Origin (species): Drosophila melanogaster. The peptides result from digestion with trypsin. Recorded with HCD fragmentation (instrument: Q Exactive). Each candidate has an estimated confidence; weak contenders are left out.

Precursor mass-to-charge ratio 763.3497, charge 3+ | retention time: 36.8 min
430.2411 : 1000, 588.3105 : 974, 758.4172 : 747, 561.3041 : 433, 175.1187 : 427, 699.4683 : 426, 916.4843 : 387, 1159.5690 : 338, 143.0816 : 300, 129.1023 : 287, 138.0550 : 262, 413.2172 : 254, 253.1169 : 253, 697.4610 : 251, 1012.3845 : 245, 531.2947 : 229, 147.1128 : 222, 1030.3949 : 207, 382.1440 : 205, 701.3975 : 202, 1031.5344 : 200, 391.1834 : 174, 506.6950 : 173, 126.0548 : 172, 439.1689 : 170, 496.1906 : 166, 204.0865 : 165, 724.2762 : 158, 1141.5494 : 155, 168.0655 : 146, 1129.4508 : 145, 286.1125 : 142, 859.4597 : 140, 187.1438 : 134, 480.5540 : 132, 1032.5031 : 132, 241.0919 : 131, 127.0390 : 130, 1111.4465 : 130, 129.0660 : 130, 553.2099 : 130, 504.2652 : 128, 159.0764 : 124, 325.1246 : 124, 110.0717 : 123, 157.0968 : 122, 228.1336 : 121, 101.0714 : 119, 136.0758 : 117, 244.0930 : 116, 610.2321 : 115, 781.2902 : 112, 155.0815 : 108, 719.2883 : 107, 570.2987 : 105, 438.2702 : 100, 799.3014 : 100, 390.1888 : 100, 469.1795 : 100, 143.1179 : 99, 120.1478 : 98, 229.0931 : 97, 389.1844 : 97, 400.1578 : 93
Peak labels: 101.07 = internal GA-CO, 129.07 = internal GA, 129.10 = internal GV-CO, 155.08 = internal PG, 157.10 = internal GV, 159.08 = internal GT, 175.12 = y1+, 228.13 = internal VGA, 229.09 = b4+, 244.09 = internal GAD, 286.11 = b5+, 325.12 = b6-H2O+, 382.14 = b7-H2O+, 400.16 = b7+, 413.22 = y4-NH3+, 430.24 = y4+, 439.17 = b8-H2O+, 496.19 = b9-H2O+, 531.29 = y5+, 553.21 = b10-H2O+, 570.30 = y6-H2O+, 588.31 = y6+, 610.23 = b11-H2O+, 701.40 = y7+, 724.28 = b13-H2O+, 758.42 = y8+, 781.29 = b14-H2O+, 799.30 = b14+, 859.46 = y9+, 916.48 = y10+, 1012.38 = b17-H2O+, 1030.39 = b17+, 1111.45 = b18-H2O+, 1129.45 = b18+, 1141.55 = y13-H2O+, 1159.57 = y13+
Candidate sequences:
- GGGGGGGGGGGGGGSSGVGADGTGLGTPGTR (highly likely, 90%)
Formula: C87H142N34O39 | Calculated monoisotopic mass: 2287.0173 Da | Mass error: +4.3 ppm | Explained intensity: 63% | Bonds covered: 14 of 30 | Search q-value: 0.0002 | Protein match: non-specific serine/threonine protein kinase (msn, Q9W002) | Residues: 963-993 | Protein's organism: Drosophila melanogaster | Order not shown by the fragments: S15-G17, G19-D21, P28-T30